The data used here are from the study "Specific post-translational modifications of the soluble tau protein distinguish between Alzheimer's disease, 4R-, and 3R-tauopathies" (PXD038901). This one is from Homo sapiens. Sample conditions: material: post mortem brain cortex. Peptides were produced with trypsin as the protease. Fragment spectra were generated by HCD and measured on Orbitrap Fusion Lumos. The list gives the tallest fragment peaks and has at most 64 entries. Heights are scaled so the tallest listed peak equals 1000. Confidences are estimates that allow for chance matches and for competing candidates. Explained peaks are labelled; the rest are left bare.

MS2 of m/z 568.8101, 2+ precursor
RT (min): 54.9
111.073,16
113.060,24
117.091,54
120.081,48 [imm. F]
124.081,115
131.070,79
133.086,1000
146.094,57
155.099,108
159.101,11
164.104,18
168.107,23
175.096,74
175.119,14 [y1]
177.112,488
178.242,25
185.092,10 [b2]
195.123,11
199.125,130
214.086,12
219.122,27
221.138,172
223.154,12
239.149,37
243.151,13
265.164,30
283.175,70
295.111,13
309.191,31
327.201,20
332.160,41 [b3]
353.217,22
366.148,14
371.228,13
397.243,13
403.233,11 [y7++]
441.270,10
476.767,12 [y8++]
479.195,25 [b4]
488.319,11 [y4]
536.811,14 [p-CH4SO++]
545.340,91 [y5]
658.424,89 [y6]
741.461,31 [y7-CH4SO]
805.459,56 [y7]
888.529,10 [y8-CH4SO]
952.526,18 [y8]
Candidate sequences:
1. [Acetyl]-AAFM[Oxidation]LGSLLR - good, 90%
Chemical formula: C51H85N13O14S; Monoisotopic mass: 1135.6060 Da; Intensity explained: 15%; Bonds covered: 6 of 9; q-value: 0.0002; From protein: Small ribosomal subunit protein uS14m (MRPS14, O60783); Species: Homo sapiens; Residues the ladder does not order: A1-A2, S7-L9